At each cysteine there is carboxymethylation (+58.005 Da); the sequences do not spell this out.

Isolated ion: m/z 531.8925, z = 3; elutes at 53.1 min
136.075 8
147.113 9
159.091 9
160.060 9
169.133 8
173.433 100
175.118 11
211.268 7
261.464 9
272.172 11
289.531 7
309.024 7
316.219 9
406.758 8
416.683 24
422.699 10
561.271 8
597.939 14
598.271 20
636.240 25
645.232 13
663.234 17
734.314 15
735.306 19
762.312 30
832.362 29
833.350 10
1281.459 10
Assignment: REECSVPVCGQDR
Conf.: 90%
Modified residues: only the fixed ones
Chemical formula: C61H100N20O26S2
Precursor mass error: -0.1 ppm
Share of listed intensity explained: 40%
Protein: Prothrombin (F2, P00735)
Position in protein: 179-191
Order not shown by the fragments: R1-S5, C9-D12
Annotation:
136.075 8 ?
147.113 9 ?
159.091 9 ?
160.060 9 ?
169.133 8 ?
173.433 100 ?
175.118 11 y1
211.268 7 ?
261.464 9 ?
272.172 11 ?
289.531 7 ?
309.024 7 ?
316.219 9 ?
406.758 8 ?
416.683 24 y7++
422.699 10 ?
561.271 8 ?
597.939 14 ?
598.271 20 ?
636.240 25 y5
645.232 13 b5-H2O
663.234 17 b5
734.314 15 a6
735.306 19 y6
762.312 30 b6
832.362 29 y7
833.350 10 ?
1281.459 10 ?

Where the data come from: Sample source (organism): Mus musculus. Enzymatic digestion was performed using trypsin. MS instrument: Orbitrap Fusion.